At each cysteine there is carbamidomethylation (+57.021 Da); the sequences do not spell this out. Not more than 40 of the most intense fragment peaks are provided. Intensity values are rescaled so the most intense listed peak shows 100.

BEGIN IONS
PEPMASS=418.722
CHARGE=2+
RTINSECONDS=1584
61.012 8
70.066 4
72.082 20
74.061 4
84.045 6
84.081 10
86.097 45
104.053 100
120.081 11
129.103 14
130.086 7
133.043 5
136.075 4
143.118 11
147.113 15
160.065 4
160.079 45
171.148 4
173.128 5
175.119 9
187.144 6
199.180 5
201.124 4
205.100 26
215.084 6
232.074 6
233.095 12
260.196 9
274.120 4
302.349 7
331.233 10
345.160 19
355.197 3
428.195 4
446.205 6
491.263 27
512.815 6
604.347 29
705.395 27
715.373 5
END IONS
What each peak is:
ion	m/z
y1+ +K	147.113
y2+ +L	260.196
y3+ +A	331.233
y4+ +C	491.263
y5+ +I	604.347
y6+ +T	705.395
b2+ +MT	233.095
y1-H2O+	129.103
y1-NH3+	130.086
b2-H2O+	215.084
a2+	205.100
internal CA	232.074
internal IC	274.120
internal ICA	345.160
internal TICA	446.205
imm T	74.061
imm K-NH3	84.081
imm L/I	86.097
imm M	104.053
imm C(cam)	133.043
Putative IDs:
* MTICALK - 99%
PTMs: only the fixed ones; Matched intensity: 69%; Protein match: LSU ribosomal protein L18E (QR46_4298, A0A132NNS1); Species: Giardia duodenalis; Precursor neutral mass: 835.429 Da; Order taken from the database: none

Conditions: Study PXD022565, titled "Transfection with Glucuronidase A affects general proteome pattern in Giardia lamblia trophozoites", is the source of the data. The biological source of the sample is Giardia duodenalis assemblage B. Recorded for this sample: strain: WBC6; material: trophozoites; genotype: wild type (untransfected); medium: modified TYI-S-33. Digestion protease: trypsin. Recorded with HCD fragmentation (instrument: Q Exactive HF).